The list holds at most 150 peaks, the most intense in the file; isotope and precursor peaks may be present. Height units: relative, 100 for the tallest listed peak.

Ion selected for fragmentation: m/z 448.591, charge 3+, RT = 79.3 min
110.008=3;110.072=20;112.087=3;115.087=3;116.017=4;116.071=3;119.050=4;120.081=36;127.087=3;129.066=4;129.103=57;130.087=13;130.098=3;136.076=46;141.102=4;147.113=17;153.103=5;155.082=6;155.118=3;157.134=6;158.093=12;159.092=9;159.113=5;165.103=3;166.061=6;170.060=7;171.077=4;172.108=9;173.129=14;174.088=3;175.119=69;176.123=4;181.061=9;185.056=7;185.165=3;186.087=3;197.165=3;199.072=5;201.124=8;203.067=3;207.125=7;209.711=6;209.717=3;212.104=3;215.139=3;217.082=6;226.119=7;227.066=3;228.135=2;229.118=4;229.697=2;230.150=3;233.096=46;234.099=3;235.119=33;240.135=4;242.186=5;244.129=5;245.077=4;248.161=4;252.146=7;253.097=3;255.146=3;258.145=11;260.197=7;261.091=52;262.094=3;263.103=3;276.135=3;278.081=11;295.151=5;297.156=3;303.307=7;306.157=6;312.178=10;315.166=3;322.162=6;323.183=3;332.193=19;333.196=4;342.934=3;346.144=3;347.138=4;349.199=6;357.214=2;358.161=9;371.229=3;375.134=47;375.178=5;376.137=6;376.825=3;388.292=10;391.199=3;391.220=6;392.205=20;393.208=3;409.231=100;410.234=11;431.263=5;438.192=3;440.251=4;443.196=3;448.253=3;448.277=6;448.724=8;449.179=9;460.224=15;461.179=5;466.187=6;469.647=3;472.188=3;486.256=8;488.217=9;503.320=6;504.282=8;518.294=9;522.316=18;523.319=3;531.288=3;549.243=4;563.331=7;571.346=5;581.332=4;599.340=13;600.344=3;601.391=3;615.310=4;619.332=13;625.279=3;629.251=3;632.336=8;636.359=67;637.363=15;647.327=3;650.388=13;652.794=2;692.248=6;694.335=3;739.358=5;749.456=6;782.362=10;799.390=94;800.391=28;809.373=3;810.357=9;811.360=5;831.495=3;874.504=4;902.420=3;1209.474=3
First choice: KLEDLLNSVGQK
ID confidence: probable
Mods: none
Elemental formula: C58H102N16O20
Intensity explained: 15%
Bond coverage: 9 of 11
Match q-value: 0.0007
Precursor neutral mass: 1342.751 Da
Order not fixed by the main ion series: K1-L2, G10-Q11
Ion assignments: y1-H2O = 129.103; y1-NH3 = 130.087; y1 = 147.113; b4-NH3²⁺ = 235.119; b2 = 242.186; y2-NH3 = 258.145; y3-NH3 = 315.166; y3 = 332.193; y3 isotope = 333.196; b3 = 371.229; y4 = 431.263; b4 = 486.256; y5 = 518.294; a5 = 571.346; b5-H2O = 581.332; b5 = 599.340; b5 isotope = 600.344; y6-NH3 = 615.310; y6 = 632.336

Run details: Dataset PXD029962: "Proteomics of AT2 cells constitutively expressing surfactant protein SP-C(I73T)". Taxonomy: Mus musculus. Sample conditions: strain: C57BL/6J; material: isolated lung alveolar type 2 cells; genotype: wild type (WT/CreERT). Digestion was done with trypsin. The instrument was Q Exactive HF, and the fragmentation method was HCD.